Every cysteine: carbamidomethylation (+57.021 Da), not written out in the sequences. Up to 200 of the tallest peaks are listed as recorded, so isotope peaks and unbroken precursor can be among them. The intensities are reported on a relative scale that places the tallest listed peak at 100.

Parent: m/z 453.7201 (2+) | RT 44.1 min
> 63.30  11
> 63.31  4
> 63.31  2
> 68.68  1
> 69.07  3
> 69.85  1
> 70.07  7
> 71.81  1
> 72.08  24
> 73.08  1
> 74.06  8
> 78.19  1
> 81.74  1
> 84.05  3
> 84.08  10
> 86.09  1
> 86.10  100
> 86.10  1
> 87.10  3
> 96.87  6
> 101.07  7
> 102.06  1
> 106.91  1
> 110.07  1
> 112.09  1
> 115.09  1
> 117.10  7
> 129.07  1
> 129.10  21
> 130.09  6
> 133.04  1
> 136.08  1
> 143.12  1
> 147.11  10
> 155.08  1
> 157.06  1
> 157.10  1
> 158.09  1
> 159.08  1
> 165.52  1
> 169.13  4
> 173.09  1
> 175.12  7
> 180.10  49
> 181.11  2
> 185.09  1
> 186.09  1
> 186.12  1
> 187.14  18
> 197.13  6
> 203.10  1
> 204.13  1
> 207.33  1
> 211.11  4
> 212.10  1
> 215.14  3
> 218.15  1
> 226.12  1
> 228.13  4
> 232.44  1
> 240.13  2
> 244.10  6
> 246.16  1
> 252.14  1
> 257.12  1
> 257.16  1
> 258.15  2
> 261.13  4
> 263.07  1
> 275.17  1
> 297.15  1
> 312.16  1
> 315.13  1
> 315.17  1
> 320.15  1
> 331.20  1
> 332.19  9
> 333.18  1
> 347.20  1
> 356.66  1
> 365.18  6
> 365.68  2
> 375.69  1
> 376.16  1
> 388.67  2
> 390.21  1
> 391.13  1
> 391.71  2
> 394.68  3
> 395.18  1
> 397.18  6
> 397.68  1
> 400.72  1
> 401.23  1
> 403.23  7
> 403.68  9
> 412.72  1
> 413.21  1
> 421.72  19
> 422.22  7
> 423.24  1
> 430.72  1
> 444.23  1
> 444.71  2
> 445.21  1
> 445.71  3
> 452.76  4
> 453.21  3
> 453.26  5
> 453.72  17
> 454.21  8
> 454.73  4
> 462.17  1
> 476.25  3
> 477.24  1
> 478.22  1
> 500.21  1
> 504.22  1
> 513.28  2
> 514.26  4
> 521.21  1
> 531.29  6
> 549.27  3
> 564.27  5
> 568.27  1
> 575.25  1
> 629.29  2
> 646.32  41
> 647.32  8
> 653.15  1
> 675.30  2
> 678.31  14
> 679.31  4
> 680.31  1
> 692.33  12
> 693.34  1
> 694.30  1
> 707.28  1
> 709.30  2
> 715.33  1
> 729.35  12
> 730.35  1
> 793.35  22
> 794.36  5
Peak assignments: 84.05: immonium Q-NH3; 84.08: immonium K-NH3; 86.10: immonium L/I; 87.10: immonium L/I+i; 101.07: immonium Q; 129.10: y1-H2O; 130.09: y1-NH3; 147.11: y1; 197.13: b2-CH4SO; 257.12: internal-QAG; 257.16: y2-H2O; 258.15: y2-NH3; 261.13: b2; 275.17: y2; 312.16: b3-CH4SO; 315.13: internal-DQA; 315.17: y3-NH3; 332.19: y3; 365.18: y7-CH4SO(2+); 365.68: y7-CH4SO(2+)+i; 376.16: b3; 388.67: y7-NH3(2+); 391.13: internal-M[+15.9949]DQ; 397.18: y7(2+); 397.68: y7(2+)+i; 403.23: y4; 421.72: parent-CH4SO(2+); 422.22: parent-CH4SO(2+)+i; 444.71: parent-H2O(2+); 445.21: parent-NH3(2+); 453.72: parent(2+); 462.17: internal-M[+15.9949]DQA; 504.22: b4; 514.26: y5-NH3; 531.29: y5; 568.27: b6-CH4SO; 575.25: b5; 629.29: y6-NH3; 646.32: y6; 647.32: y6+i; 729.35: y7-CH4SO; 730.35: y7-CH4SO+i; 793.35: y7; 794.36: y7+i
Interpretation: IM[+15.9949]DQAGQK
Conf.: firm
Elemental formula: C36H63N11O14S | Mass error: -2.2 ppm | Intensity explained: 53% | Bonds covered: 7 of 7 | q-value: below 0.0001 | Order not shown by the fragments: none

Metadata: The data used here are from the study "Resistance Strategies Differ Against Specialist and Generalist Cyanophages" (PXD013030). Sample conditions: organism: Synechococcus; treatment: cyanophage infection. Protease: trypsin. MS instrument: Q Exactive | fragmentation: HCD.